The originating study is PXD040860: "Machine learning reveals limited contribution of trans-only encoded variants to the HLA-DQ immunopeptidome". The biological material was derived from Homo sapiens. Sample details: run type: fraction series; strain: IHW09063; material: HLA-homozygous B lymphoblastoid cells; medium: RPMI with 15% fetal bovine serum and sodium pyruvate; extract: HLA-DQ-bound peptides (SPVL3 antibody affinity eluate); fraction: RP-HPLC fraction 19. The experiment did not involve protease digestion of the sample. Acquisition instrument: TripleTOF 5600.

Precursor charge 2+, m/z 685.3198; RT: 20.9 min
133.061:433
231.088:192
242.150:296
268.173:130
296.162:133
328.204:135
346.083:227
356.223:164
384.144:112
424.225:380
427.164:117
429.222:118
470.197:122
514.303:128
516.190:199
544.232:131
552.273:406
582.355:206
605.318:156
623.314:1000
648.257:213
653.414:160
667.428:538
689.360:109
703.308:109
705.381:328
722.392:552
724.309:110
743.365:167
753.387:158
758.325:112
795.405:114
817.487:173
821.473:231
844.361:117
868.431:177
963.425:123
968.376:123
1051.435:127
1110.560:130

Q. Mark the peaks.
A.
- 133.061: y1+
- 242.150: int. LQ
- 268.173: a3+
- 296.162: b3+
- 424.225: b4+
- 552.273: b5+
- 605.318: b6-H2O+
- 623.314: b6+
- 648.257: y6+
- 705.381: b7-NH3+
- 722.392: b7+
- 821.473: b8+

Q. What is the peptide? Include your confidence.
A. (-17.03)-QALQQAVVDDDAN [99%]

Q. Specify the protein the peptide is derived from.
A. CD81 antigen (CD81, P60033), residues 129 to 141.

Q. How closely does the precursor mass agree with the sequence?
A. With a calculated m/z of 685.3151, the error comes to +6.8 ppm.